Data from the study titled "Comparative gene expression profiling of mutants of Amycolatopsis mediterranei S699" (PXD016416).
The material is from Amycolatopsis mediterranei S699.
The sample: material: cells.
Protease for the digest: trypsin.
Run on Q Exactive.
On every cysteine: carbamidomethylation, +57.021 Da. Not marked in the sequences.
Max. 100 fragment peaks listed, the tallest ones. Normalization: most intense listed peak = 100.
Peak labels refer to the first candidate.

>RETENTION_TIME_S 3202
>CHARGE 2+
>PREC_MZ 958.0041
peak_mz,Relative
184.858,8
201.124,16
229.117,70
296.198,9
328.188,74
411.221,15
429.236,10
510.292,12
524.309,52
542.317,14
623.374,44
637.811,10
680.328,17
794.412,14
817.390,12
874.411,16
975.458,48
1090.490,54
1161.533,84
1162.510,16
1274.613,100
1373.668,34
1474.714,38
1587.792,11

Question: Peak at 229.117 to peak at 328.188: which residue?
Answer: Gap: 99.071 | Match: valine (V) | Residue mass: 99.068

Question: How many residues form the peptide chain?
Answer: Its length is 18 residues.

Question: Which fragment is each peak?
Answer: y6+ (680.328); y7+ +H (817.390); y8+ +G (874.411); y9+ +T (975.458); y10+ +D (1090.490); y11+ +A (1161.533); y12+ +L (1274.613); y12++ (637.811); y13+ +V (1373.668); y14+ +T (1474.714); y15+ +L (1587.792); y15++ (794.412); b2+ +DL (229.117); b3+ +V (328.188); b5+ +LT (542.317); b5-H2O+ (524.309); b6-H2O+ (623.374); a2+ (201.124)

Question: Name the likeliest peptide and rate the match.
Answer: DLVLTVLADTGHSAFAER
How sure: 0.99
Alternative assignments: -

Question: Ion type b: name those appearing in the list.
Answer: b2, b3 and b5.

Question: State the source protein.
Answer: Ferritin-like domain-containing protein (RAM_05635, A0A9R0NS51), residues 108 to 125.

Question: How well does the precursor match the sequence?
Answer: The theoretical m/z is 957.9996, which gives an error of +4.7 ppm.

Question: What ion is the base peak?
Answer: The identity of the m/z 1274.613 peak is y12+: the last 12 residues (LADTGHSAFAER), charge 1+.